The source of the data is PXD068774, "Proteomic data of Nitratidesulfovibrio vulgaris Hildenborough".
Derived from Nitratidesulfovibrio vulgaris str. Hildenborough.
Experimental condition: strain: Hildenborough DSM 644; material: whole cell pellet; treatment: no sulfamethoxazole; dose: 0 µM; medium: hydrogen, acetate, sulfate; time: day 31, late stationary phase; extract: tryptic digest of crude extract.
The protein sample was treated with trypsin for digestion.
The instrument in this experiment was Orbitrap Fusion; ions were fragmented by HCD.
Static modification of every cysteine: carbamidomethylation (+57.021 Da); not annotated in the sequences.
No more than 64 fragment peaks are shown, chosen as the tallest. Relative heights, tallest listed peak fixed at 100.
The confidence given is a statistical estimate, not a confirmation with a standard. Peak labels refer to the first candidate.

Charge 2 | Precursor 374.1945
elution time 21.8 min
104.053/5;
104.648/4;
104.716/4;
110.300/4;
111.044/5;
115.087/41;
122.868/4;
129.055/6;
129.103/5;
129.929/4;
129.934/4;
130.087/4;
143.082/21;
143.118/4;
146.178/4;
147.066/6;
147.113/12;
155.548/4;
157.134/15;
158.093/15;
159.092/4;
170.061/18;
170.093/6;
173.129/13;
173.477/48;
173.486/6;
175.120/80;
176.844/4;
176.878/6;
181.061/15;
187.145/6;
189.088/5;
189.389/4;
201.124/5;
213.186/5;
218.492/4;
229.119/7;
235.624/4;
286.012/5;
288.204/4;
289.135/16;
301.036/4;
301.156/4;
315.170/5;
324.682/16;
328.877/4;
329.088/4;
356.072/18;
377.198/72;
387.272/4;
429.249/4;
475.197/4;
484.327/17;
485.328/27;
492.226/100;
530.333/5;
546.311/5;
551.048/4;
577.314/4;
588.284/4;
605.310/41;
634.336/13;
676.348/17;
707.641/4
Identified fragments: 175.120 (y1 +R), 377.198 (y3 +AM), 492.226 (y4 +D), 605.310 (y5 +I), 676.348 (y6 +A), 143.082 (b2 +AA), 158.093 (y1-NH3), 289.135 (y2-NH3), 475.197 (y4-NH3), 588.284 (y5-NH3), 115.087 (a2), 201.124 (internal ID-CO), 229.119 (internal ID), 104.053 (Imm-M)
Possible peptides:
1. AAIDAMR (prob. 0.95)
Formula: C30H54N10O10S; Theoretical neutral mass: 746.3745 Da; Bonds covered: 5 of 6; Neutral mass: 746.374 Da